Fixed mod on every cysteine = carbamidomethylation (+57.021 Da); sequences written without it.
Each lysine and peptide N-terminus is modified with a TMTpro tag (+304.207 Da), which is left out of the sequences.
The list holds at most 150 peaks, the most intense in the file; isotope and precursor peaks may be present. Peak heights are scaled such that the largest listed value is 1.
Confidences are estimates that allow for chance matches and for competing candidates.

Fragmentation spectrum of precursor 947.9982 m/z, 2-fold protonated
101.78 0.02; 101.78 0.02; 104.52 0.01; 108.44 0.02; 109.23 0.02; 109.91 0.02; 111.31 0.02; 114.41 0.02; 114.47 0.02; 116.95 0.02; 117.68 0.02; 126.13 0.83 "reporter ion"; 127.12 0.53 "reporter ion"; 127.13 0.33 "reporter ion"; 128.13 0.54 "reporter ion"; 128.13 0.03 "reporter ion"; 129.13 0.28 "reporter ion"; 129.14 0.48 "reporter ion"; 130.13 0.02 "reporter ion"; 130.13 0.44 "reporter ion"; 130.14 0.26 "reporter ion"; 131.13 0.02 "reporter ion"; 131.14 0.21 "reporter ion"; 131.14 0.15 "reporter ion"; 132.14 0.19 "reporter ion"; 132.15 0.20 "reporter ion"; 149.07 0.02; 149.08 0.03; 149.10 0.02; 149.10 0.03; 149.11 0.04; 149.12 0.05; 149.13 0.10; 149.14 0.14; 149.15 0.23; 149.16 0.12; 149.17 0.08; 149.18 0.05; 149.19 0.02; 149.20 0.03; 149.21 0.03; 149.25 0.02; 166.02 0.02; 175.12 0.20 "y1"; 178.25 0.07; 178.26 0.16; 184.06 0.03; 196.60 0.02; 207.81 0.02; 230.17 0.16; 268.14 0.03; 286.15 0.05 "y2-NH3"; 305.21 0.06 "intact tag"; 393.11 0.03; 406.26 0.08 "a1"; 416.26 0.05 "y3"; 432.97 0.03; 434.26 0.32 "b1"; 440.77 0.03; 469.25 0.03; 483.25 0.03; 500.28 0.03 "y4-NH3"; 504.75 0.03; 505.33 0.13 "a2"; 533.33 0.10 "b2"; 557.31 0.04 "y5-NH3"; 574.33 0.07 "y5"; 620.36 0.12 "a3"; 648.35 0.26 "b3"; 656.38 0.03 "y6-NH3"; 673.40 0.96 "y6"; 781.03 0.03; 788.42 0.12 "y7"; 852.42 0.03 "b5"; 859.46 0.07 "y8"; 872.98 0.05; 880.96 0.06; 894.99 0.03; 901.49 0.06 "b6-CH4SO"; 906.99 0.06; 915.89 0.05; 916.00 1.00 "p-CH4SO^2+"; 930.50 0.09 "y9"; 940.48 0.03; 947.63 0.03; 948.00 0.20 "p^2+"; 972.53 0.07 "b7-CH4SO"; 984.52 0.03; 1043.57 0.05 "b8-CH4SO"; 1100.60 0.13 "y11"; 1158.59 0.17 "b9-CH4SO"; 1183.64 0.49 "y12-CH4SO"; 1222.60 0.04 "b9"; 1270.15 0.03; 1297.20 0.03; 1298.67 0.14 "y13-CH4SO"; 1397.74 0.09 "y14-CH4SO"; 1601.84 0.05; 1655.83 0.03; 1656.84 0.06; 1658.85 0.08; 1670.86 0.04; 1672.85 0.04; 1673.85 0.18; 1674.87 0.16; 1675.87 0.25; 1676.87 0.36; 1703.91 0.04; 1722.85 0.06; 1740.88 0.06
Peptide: EVDM(+15.99)GLAADVGTLQR (confidence 99%)
PTMs: oxidation on M4 | Calculated mass: 1893.9791 Da | Mass error: +1.5 ppm | Matched intensity: 72% | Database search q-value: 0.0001 | Source protein: Delta(3,5)-Delta(2,4)-dienoyl-CoA isomerase, mitochondrial (Ech1, O35459) | Location: 196-210 | Measured neutral mass: 1893.982 Da

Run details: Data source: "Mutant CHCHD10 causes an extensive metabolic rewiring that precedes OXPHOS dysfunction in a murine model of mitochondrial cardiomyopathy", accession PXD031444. The sample was taken from Mus musculus. Experimental condition: material: heart. Protein digestion was performed with trypsin. Note that the data were acquired on Orbitrap Fusion Lumos with HCD fragmentation.